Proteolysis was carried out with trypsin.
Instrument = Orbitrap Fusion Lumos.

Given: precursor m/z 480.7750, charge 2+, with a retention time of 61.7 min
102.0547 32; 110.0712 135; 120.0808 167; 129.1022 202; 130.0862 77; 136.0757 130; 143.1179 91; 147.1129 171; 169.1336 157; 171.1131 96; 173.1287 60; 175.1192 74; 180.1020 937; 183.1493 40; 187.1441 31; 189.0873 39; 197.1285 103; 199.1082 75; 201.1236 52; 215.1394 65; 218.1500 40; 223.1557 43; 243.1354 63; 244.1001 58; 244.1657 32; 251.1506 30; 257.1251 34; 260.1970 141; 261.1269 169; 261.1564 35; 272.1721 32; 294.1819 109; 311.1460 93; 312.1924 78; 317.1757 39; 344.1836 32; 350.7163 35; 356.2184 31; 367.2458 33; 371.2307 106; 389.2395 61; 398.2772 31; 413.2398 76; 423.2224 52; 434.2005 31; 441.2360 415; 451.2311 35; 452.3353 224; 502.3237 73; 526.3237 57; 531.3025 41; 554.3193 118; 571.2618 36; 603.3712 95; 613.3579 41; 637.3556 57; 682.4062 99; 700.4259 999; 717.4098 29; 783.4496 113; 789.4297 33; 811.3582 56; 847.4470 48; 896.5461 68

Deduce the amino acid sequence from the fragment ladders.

The precursor is at m/z 480.7750, its charge is 2+, and its neutral mass is 959.535 Da.

y ladder as read from the C-terminus, with water plus a proton (19.018) as the base:
y1 147.1129: +128.0951 = K
y2 260.1970: +113.0841 = L/I
y3 389.2395: +129.0425 = E
y4 502.3237: +113.0842 = L/I
y5 603.3712: +101.0475 = T
y6 700.4259: +97.0547 = P
Taking the last y ion from MH+ leaves 260.12 = maybe L/I + M(+15.99), or P + Y; order not shown

Combined: [gap 260.12]PTLELK. These steps give only the mass of each gap. Read L as L or I.

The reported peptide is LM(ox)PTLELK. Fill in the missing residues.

260.12 = LM(ox) (calculated 260.119)
Whole peptide: calculated 959.536 Da, measured 959.535.

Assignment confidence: 99%
Peaks accounted for:
imm E: 102.0547
y1-H2O: 129.1022
y1-NH3: 130.0862
y1: 147.1129
b2-CH4SO: 197.1285
y2: 260.1970
b2: 261.1269
b3-CH4SO: 294.1819
int. PTL: 312.1924
int. TLE: 344.1836
y6++: 350.7163
int. LEL: 356.2184
y3-H2O: 371.2307
y3: 389.2395
int. PTLE: 441.2360
y4: 502.3237
int. PTLEL: 554.3193
y5: 603.3712
b6-CH4SO: 637.3556
y6: 700.4259